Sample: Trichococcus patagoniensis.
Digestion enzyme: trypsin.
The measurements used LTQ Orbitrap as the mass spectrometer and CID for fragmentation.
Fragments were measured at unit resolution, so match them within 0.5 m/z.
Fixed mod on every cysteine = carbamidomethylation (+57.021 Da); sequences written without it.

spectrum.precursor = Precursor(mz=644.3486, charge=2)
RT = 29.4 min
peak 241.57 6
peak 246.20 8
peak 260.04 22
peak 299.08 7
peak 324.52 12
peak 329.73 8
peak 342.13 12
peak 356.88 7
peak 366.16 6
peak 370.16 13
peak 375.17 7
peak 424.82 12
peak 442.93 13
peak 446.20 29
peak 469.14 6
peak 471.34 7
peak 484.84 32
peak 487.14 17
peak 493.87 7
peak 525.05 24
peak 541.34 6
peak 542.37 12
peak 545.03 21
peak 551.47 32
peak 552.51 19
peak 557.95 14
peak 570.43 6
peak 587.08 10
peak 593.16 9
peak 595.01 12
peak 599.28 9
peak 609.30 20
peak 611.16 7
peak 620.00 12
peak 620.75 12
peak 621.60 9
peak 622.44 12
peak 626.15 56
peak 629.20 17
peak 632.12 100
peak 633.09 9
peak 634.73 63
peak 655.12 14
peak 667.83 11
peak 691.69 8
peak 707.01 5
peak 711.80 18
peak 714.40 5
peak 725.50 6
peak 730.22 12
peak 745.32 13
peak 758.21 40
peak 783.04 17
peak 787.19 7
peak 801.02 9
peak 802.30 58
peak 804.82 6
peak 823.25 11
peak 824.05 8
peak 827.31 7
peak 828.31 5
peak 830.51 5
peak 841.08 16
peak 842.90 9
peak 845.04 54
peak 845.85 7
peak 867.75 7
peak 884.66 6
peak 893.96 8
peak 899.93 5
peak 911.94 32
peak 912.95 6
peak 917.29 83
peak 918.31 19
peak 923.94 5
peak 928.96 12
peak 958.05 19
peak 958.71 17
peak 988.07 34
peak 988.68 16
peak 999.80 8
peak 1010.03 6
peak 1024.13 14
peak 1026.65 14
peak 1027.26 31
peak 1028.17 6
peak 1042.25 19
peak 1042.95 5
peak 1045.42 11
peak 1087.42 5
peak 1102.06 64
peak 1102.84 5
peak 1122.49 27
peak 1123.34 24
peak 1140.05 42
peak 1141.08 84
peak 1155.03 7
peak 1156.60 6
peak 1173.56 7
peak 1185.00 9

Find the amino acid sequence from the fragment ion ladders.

From precursor m/z 644.3486 and charge 2+, the neutral mass comes to 1286.683 Da.

y series, read from the C-terminus, beginning at water plus a proton (19.018):
y? 487.14: +468.12 = an unresolved gap
y? 557.95: +70.81 = A
y? 629.20: +71.25 = A
y? 758.21: +129.01 = E
y? 845.04: +86.83 = S
y? 1087.42: +242.38 = a mass that would fit E + L/I, or K/Q + N
Whole peptide (MH+) minus the last y ion: 200.27 = a mass that would fit A + E, or L/I + S, or T + V

b ions in order from the N-terminus, measured from a proton (1.007):
b? 329.73: +328.72 = an unresolved gap
b? 442.93: +113.20 = L/I
b? 730.22: +287.29 = a mass that would fit M + R, or T + W
b? 801.02: +70.80 = A
b? 928.96: +127.94 = K/Q
b? 1042.25: +113.29 = L/I
b? 1141.08: +98.83 = V
Subtracting water and the last b ion from MH+: 128.60 = K/Q

Across the two ladders, b 329.73 to the complement of y 1087.42: 128.45 = E

The steps fix <gap 200.27>ELSEAA(K/Q)LV(K/Q), where a mass stands for residues that they leave open. Leu and Ile weigh the same, so both are written L.

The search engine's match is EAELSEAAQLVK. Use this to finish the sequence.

200.27 Da is EA, whose residues add up to 200.080.
Total: 1286.672 Da calculated, 1286.683 Da from the precursor.

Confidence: 99%
Labelled peaks: 487.14 = y4; 557.95 = y5; 629.20 = y6; 758.21 = y7; 845.04 = y8; 1087.42 = y10; 329.73 = b3; 442.93 = b4; 730.22 = b7; 801.02 = b8; 928.96 = b9; 1042.25 = b10; 1141.08 = b11; 469.14 = y4-H2O; 611.16 = y6-H2O; 827.31 = y8-H2O; 424.82 = b4-H2O; 783.04 = b8-H2O; 1024.13 = b10-H2O; 845.85 = y8 isotope